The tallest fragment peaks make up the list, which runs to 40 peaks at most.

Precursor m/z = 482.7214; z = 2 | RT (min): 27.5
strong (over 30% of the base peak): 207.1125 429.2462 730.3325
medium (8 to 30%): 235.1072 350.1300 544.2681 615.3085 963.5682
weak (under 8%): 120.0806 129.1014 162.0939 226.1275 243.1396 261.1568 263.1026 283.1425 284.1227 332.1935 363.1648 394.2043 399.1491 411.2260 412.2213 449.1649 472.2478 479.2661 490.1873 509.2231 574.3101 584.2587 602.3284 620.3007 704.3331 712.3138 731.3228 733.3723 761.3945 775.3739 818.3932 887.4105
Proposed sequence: SFDADPANK, probability 99%
Elemental formula: C41H61N11O16
Calculated monoisotopic mass: 963.4298 Da
Bonds covered: 6 of 8
Precursor neutral mass: 963.428 Da
Order not fixed by the main ion series: S1-F2, N8-K9
Peak identities:
- 120.0806: imm F
- 129.1014: y_1-H2O
- 207.1125: a_2
- 235.1072: b_2
- 261.1568: y_2
- 263.1026: internal FD
- 284.1227: internal ADP
- 332.1935: y_3
- 350.1300: b_3
- 399.1491: internal DADP
- 412.2213: y_4-NH3
- 429.2462: y_4
- 449.1649: internal FDAD
- 544.2681: y_5
- 615.3085: y_6
- 712.3138: y_7-H2O
- 730.3325: y_7

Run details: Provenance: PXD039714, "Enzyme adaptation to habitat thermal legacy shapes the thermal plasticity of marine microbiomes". The peptides come from proteins digested with trypsin. Mass spectrometer: TripleTOF 5600.